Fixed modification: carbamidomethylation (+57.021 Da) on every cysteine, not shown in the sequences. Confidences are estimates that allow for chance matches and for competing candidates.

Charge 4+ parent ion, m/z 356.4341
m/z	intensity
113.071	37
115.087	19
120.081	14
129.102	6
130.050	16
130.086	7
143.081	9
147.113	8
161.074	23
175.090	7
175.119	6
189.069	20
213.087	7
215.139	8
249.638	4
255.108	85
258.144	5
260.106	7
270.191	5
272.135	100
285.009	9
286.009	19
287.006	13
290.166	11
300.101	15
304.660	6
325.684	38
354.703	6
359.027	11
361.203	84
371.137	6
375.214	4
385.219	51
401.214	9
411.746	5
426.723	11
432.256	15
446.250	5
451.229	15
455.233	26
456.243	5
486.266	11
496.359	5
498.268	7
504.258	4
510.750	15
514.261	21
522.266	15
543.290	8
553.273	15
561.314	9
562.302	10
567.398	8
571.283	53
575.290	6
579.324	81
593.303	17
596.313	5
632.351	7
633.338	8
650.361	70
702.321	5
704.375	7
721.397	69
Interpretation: DRLEGMAAFREK (99%)
Calculated mass: 1421.7085 Da; Cleavages seen: 9 of 11; From protein: Enoyl-CoA hydratase domain-containing protein 2, mitochondrial (ECHDC2, Q86YB7); Protein positions: 273-284; Measured neutral mass: 1421.707 Da; Order taken from the database: D1-R2, R10-E11
Assignments:
115.087	int(AA-CO)
120.081	immonium F
129.102	y1-H2O
130.086	y1-NH3
143.081	int(AA)
147.113	y1
161.074	int(GM-CO)
189.069	int(GM)
255.108	b2-NH3
258.144	y2-H2O
260.106	int(GMA)
270.191	int(RL)
272.135	b2
290.166	y4(2+)
325.684	y5(2+)
361.203	y6(2+)
375.214	int(AFR)
385.219	b3
426.723	y7(2+)
432.256	y3
446.250	int(AAFR)
455.233	y8(2+)
486.266	a4
504.258	int(AFRE)
510.750	y9-H2O(2+)
514.261	b4
543.290	a5
553.273	b5-H2O
561.314	y4-H2O
562.302	y4-NH3
571.283	b5
579.324	y4
632.351	y5-H2O
633.338	y5-NH3
650.361	y5
702.321	b6
704.375	y6-NH3
721.397	y6

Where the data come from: Species of origin: Homo sapiens. Proteins were subjected to digestion with trypsin. Peptide fragmentation: HCD.